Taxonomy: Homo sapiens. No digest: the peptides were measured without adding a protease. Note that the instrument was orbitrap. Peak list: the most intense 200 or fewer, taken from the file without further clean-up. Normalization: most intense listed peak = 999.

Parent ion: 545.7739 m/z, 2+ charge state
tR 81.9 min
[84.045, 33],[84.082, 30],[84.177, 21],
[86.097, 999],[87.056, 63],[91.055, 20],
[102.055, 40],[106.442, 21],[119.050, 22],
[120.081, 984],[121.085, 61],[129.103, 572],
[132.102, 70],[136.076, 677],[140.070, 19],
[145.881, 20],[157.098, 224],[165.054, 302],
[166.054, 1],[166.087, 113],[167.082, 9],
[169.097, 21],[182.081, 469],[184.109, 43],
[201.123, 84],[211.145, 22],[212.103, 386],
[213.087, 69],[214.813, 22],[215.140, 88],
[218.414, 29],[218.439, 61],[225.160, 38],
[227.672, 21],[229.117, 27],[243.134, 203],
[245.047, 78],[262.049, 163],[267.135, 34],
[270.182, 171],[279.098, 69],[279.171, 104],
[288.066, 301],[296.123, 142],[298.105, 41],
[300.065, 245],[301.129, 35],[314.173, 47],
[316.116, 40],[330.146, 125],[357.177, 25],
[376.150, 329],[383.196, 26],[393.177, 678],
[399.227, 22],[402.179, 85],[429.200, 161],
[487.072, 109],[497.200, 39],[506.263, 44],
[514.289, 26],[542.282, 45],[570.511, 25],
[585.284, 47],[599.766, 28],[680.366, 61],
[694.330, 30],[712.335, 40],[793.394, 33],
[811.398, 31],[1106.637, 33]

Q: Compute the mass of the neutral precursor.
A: The value is 1089.533 Da, the product of (m/z − 1.00728) and 2.

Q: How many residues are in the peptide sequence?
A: Residue count: 10.

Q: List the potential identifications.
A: GVLEADLPNY - very high, 99%

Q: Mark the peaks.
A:
182.081	y1
296.123	y2
393.177	y3
506.263	y4
157.098	b2
270.182	b3
399.227	b4
585.284	b6
279.098	y2-NH3
376.150	y3-NH3
680.366	b7-H2O
129.103	a2
184.109	internal PN-CO
201.123	internal DL-CO
211.145	internal LP
212.103	internal PN
215.140	internal LE-CO
229.117	internal DL
243.134	internal LE
298.105	internal EAD-H2O
314.173	internal LEA
316.116	internal EAD
429.200	internal LEAD
84.045	E-H2O immonium
86.097	L/I immonium
87.056	N immonium
102.055	E immonium
136.076	Y immonium

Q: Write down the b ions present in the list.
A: b2, b3, b4 and b6.